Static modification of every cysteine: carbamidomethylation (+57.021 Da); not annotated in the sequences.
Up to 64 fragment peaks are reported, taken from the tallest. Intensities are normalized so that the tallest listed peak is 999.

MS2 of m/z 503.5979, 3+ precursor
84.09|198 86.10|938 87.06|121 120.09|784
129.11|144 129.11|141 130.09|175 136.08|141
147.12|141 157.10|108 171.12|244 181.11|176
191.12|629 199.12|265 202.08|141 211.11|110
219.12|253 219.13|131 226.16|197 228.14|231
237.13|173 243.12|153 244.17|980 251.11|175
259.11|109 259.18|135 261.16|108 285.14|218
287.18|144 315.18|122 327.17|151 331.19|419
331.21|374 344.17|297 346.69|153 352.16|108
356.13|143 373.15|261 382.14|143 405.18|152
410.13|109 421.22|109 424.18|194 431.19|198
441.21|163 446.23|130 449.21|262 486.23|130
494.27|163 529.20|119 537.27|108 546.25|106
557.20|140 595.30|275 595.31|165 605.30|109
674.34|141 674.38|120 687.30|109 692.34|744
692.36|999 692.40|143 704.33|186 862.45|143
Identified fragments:
- y1 +K, 147.12
- y2 +P, 244.17
- y3 +S, 331.19
- y4 +Y, 494.27
- y5 +T, 595.31
- y6 +P, 692.36
- y6^2, 346.69
- y8 +GL, 862.45
- b2 +AF, 219.12
- b4 +LN, 446.23
- b7 +SNG, 704.33
- y1-H2O, 129.11
- y1-NH3, 130.09
- y2-H2O, 226.16
- y3-H2O^2, 157.10
- y6-H2O, 674.34
- b7-NH3, 687.30
- a2, 191.12
- int. TYS, 352.16
- int. NSNG, 373.15
- int. PTYS, 449.21
- int. PTYSP, 546.25
Potential peptides:
1) AFLNSNGLPTYSPK: 99%
Theoretical neutral mass: 1507.7671 Da
Precursor mass error: +3.2 ppm
Intensity explained: 40%
Order taken from the database: A1-F2, L3-N4, S5-N6

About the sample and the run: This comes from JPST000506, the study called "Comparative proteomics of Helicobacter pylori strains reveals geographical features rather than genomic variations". Sample details: organism: Helicobacter pylori. Protease for the digest: trypsin.